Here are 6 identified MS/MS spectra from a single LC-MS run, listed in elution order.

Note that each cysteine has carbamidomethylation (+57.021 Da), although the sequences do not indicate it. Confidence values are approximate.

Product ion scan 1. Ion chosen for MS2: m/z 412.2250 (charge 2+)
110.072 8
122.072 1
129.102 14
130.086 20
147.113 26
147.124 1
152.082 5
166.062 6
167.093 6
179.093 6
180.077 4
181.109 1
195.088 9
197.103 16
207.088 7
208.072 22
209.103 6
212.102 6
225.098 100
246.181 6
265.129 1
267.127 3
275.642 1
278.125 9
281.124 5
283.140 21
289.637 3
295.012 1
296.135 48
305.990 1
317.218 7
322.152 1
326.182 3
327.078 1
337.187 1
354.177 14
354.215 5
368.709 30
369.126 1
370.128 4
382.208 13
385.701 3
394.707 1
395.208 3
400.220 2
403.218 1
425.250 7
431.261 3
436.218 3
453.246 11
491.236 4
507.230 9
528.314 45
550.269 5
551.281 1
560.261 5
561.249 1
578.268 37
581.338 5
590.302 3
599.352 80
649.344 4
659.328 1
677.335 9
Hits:
- SHAPNAVK	secure
Calculated monoisotopic mass: 822.4348 Da
Bond coverage: 7 of 7
Species: Homo sapiens
Peaks accounted for: 110.072 = imm H | 129.102 = y1-18 | 130.086 = y1-17 | 147.113 = y1 | 181.109 = int(HA-28) | 197.103 = a2 | 207.088 = b2-18 | 209.103 = int(HA) | 212.102 = int(PN) | 225.098 = b2 | 246.181 = y2 | 278.125 = b3-18 | 281.124 = b6-17(2+) | 283.140 = int(APN) | 289.637 = b6(2+) | 296.135 = b3 | 317.218 = y3 | 354.177 = int(APNA) | 368.709 = y7(2+) | 382.208 = int(PNAV) | 403.218 = precursor-18(2+) | 431.261 = y4 | 507.230 = b5 | 528.314 = y5 | 550.269 = a6 | 560.261 = b6-18 | 578.268 = b6 | 599.352 = y6 | 649.344 = a7 | 659.328 = b7-18 | 677.335 = b7

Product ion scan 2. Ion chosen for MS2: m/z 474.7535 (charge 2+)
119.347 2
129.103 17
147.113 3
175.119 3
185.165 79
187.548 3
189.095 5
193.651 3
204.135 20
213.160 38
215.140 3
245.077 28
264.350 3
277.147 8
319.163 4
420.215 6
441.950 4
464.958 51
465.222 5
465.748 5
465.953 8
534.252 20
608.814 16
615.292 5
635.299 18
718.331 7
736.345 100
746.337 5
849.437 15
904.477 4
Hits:
- VLTTNTDGK	secure
Calculated monoisotopic mass: 947.4924 Da
Bond coverage: 8 of 8
Species: Homo sapiens
Peaks accounted for: 129.103 = y1-18 | 147.113 = y1 | 185.165 = a2 | 204.135 = y2 | 213.160 = b2 | 215.140 = int(LT) | 319.163 = y3 | 420.215 = y4 | 465.748 = precursor-18(2+) | 534.252 = y5 | 635.299 = y6 | 718.331 = y7-18 | 736.345 = y7 | 849.437 = y8

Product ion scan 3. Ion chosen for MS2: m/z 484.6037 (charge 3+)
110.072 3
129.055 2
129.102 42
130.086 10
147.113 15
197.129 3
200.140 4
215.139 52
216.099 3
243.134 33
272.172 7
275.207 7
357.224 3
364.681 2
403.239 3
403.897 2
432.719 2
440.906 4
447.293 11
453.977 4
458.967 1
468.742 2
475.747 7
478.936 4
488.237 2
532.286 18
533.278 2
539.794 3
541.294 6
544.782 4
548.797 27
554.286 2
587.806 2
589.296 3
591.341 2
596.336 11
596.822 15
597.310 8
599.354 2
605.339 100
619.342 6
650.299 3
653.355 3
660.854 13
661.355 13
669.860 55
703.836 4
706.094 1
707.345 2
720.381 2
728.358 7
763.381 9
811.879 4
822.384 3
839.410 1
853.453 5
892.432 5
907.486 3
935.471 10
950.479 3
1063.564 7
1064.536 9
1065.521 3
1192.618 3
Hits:
- LELSRPHGDTAKK	secure
Calculated monoisotopic mass: 1450.7892 Da
Bond coverage: 8 of 12
Species: Homo sapiens
Peaks accounted for: 110.072 = imm H | 129.102 = y1-18 | 130.086 = y1-17 | 147.113 = y1 | 200.140 = int(AK) | 215.139 = a2 | 243.134 = b2 | 275.207 = y2 | 357.224 = int(LSR) | 403.897 = y11(3+) | 447.293 = y4 | 539.794 = y10-18(2+) | 544.782 = b10-18(2+) | 548.797 = y10(2+) | 596.336 = y11-18(2+) | 596.822 = y11-17(2+) | 599.354 = b5 | 605.339 = y11(2+) | 619.342 = y6 | 653.355 = b12(2+) | 660.854 = y12-18(2+) | 661.355 = y12-18(2+) isotope | 669.860 = y12(2+) | 853.453 = y8

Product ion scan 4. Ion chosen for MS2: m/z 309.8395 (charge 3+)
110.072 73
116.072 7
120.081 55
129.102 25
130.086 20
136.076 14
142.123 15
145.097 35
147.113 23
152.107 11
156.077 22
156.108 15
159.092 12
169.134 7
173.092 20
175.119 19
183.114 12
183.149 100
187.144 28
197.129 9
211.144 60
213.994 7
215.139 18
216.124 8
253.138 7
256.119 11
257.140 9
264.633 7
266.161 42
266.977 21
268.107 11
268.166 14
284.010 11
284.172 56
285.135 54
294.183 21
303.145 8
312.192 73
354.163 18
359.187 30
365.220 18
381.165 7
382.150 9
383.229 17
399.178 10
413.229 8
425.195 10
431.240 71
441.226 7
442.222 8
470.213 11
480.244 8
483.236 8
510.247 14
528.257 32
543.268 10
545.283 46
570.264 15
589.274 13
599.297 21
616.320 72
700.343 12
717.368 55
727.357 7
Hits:
- PLTANFHK	secure
Calculated monoisotopic mass: 926.4974 Da
Bond coverage: 6 of 7
Species: Homo sapiens
Peaks accounted for: 110.072 = imm H | 120.081 = imm F | 129.102 = y1-18 | 130.086 = y1-17 | 145.097 = int(TA-28) | 147.113 = y1 | 173.092 = int(TA) | 183.149 = a2 | 187.144 = int(LT-28) | 197.129 = int(LT-18) | 211.144 = b2 | 215.139 = int(LT) | 216.124 = y3(2+) | 257.140 = int(FH-28) | 264.633 = y4-17(2+) | 266.161 = y2-18 | 284.172 = y2 | 285.135 = int(FH) | 294.183 = b3-18 | 312.192 = b3 | 359.187 = y6(2+) | 365.220 = b4-18 | 383.229 = b4 | 399.178 = int(NFH) | 413.229 = y3-18 | 431.240 = y3 | 470.213 = int(ANFH) | 480.244 = b5-17 | 528.257 = y4-17 | 545.283 = y4 | 599.297 = y5-17 | 616.320 = y5 | 700.343 = y6-17 | 717.368 = y6

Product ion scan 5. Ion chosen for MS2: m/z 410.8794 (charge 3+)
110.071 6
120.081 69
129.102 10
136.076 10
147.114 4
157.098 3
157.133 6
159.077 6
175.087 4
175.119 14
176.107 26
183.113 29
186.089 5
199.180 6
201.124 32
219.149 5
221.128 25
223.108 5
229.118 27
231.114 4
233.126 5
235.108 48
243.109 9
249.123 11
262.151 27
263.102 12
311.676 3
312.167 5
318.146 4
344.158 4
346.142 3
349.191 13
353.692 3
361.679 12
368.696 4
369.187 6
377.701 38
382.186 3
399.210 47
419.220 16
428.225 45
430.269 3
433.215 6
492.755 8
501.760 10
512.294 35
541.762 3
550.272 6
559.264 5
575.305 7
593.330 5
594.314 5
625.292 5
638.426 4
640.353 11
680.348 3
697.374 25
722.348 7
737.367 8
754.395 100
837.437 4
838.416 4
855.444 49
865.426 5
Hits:
- LN[Deamidated]FTGGQLHSR	secure
Calculated monoisotopic mass: 1229.6153 Da
Bond coverage: 9 of 10
Species: Homo sapiens
Peaks accounted for: 110.071 = imm H | 120.081 = imm F | 159.077 = int(TG) | 175.119 = y1 | 186.089 = int(GQ) | 201.124 = a2 | 221.128 = int(FT-28) | 229.118 = b2 | 231.114 = int(FT-18) | 235.108 = int(N[Deamidated]F-28) | 243.109 = int(GGQ) | 249.123 = int(FT) | 262.151 = y2 | 263.102 = int(N[Deamidated]F) | 311.676 = y5-18(2+) | 312.167 = y5-17(2+) | 344.158 = int(TGGQ) | 349.191 = y6(2+) | 368.696 = y7-18(2+) | 369.187 = y7-17(2+) | 377.701 = y7(2+) | 382.186 = y3-17 | 399.210 = y3 | 419.220 = y8-18(2+) | 428.225 = y8(2+) | 492.755 = y9-18(2+) | 501.760 = y9(2+) | 512.294 = y4 | 550.272 = y10-18(2+) | 640.353 = y5 | 680.348 = y6-17 | 697.374 = y6 | 737.367 = y7-17 | 754.395 = y7 | 837.437 = y8-18 | 838.416 = y8-17 | 855.444 = y8

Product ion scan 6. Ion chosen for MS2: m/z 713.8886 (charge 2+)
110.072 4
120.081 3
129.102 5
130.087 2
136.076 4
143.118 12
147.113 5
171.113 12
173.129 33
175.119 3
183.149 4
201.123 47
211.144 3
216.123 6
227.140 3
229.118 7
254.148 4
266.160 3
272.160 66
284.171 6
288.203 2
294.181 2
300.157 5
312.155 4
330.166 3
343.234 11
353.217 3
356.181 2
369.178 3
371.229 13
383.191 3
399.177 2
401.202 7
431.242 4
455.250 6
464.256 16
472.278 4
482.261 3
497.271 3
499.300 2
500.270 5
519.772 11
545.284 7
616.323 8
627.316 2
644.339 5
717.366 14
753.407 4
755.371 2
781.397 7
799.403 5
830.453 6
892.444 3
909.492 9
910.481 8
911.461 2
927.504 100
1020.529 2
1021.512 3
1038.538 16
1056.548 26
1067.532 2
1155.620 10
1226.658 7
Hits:
- SLAVEPLTANFHK	secure
Calculated monoisotopic mass: 1425.7616 Da
Bond coverage: 11 of 12
Species: Homo sapiens
Peaks accounted for: 110.072 = imm H | 120.081 = imm F | 129.102 = y1-18 | 130.087 = y1-17 | 143.118 = int(AV-28) | 147.113 = y1 | 171.113 = int(AV) | 173.129 = a2 | 183.149 = int(PL-28) | 201.123 = b2 | 211.144 = int(PL) | 229.118 = int(VE) | 254.148 = b3-18 | 266.160 = y2-18 | 272.160 = b3 | 284.171 = y2 | 300.157 = int(AVE) | 343.234 = a4 | 353.217 = b4-18 | 371.229 = b4 | 399.177 = int(NFH) | 431.242 = y3 | 455.250 = y8-18(2+) | 464.256 = y8(2+) | 472.278 = a5 | 482.261 = b5-18 | 497.271 = int(PLTAN) | 500.270 = b5 | 519.772 = y9-18(2+) | 545.284 = y4 | 616.323 = y5 | 644.339 = int(PLTANF) | 717.366 = y6 | 830.453 = y7 | 909.492 = y8-18 | 910.481 = y8-17 | 927.504 = y8 | 1038.538 = y9-18 | 1056.548 = y9 | 1155.620 = y10 | 1226.658 = y11

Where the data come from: Organism(s): Homo sapiens. The fragmentation method was HCD.